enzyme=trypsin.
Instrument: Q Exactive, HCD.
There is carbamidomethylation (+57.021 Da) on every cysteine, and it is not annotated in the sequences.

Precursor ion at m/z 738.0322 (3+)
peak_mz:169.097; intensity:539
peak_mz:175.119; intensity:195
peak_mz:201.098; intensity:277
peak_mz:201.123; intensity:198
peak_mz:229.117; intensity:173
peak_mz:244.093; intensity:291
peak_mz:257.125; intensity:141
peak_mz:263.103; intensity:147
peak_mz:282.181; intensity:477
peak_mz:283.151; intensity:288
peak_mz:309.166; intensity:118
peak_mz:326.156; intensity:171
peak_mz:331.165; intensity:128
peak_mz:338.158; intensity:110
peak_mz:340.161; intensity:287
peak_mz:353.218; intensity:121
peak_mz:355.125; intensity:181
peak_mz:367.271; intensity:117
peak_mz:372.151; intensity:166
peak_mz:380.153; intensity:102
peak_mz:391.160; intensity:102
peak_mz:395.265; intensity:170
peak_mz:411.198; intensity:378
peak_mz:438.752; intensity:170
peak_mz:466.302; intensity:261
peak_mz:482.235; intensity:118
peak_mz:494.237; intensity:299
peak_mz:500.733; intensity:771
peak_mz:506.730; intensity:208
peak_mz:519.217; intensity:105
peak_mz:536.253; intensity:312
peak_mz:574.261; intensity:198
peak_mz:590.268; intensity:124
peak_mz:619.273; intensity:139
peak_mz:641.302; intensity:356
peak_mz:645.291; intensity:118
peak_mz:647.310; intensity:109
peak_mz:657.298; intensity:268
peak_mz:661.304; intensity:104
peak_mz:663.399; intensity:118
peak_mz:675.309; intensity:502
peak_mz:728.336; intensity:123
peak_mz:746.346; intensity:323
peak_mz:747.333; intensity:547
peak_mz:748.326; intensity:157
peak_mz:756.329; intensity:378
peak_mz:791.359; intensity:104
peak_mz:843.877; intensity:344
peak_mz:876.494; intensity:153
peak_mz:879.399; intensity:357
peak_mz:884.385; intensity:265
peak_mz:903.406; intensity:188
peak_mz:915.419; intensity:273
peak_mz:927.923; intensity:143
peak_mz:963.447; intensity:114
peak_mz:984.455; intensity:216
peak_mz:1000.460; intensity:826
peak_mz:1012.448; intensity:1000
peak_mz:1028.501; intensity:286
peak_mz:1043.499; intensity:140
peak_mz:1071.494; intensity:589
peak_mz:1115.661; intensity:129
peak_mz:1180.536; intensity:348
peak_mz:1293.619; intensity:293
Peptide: DLFDQQPALIAPGGNAYT[Formyl]HR [0.85]; other [0.15]
Mods: formylation on T18
Chemical formula: C98H146N28O31
Precursor mass error: +1.8 ppm
Share of listed intensity explained: 35%
Cleavages seen: 9 of 19
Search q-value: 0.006
Neutral mass: 2211.075 Da
Fragment matches:
peak_mz:169.097; intensity:539; id:?
peak_mz:175.119; intensity:195; id:y1
peak_mz:201.098; intensity:277; id:?
peak_mz:201.123; intensity:198; id:a2
peak_mz:229.117; intensity:173; id:b2
peak_mz:244.093; intensity:291; id:?
peak_mz:257.125; intensity:141; id:?
peak_mz:263.103; intensity:147; id:?
peak_mz:282.181; intensity:477; id:int(PAL)
peak_mz:283.151; intensity:288; id:?
peak_mz:309.166; intensity:118; id:?
peak_mz:326.156; intensity:171; id:?
peak_mz:331.165; intensity:128; id:?
peak_mz:338.158; intensity:110; id:?
peak_mz:340.161; intensity:287; id:?
peak_mz:353.218; intensity:121; id:?
peak_mz:355.125; intensity:181; id:?
peak_mz:367.271; intensity:117; id:?
peak_mz:372.151; intensity:166; id:int(DQQ)
peak_mz:380.153; intensity:102; id:?
peak_mz:391.160; intensity:102; id:int(FDQ)
peak_mz:395.265; intensity:170; id:int(PALI)
peak_mz:411.198; intensity:378; id:?
peak_mz:438.752; intensity:170; id:?
peak_mz:466.302; intensity:261; id:int(PALIA)
peak_mz:482.235; intensity:118; id:?
peak_mz:494.237; intensity:299; id:?
peak_mz:500.733; intensity:771; id:y9^2
peak_mz:506.730; intensity:208; id:?
peak_mz:519.217; intensity:105; id:int(FDQQ)
peak_mz:536.253; intensity:312; id:y10^2
peak_mz:574.261; intensity:198; id:?
peak_mz:590.268; intensity:124; id:?
peak_mz:619.273; intensity:139; id:b5
peak_mz:641.302; intensity:356; id:?
peak_mz:645.291; intensity:118; id:?
peak_mz:647.310; intensity:109; id:?
peak_mz:657.298; intensity:268; id:?
peak_mz:661.304; intensity:104; id:?
peak_mz:663.399; intensity:118; id:?
peak_mz:675.309; intensity:502; id:?
peak_mz:728.336; intensity:123; id:?
peak_mz:746.346; intensity:323; id:?
peak_mz:747.333; intensity:547; id:b6
peak_mz:748.326; intensity:157; id:?
peak_mz:756.329; intensity:378; id:?
peak_mz:791.359; intensity:104; id:?
peak_mz:843.877; intensity:344; id:?
peak_mz:876.494; intensity:153; id:?
peak_mz:879.399; intensity:357; id:?
peak_mz:884.385; intensity:265; id:?
peak_mz:903.406; intensity:188; id:y8
peak_mz:915.419; intensity:273; id:b8
peak_mz:927.923; intensity:143; id:?
peak_mz:963.447; intensity:114; id:?
peak_mz:984.455; intensity:216; id:?
peak_mz:1000.460; intensity:826; id:y9
peak_mz:1012.448; intensity:1000; id:?
peak_mz:1028.501; intensity:286; id:b9
peak_mz:1043.499; intensity:140; id:?
peak_mz:1071.494; intensity:589; id:y10
peak_mz:1115.661; intensity:129; id:?
peak_mz:1180.536; intensity:348; id:?
peak_mz:1293.619; intensity:293; id:?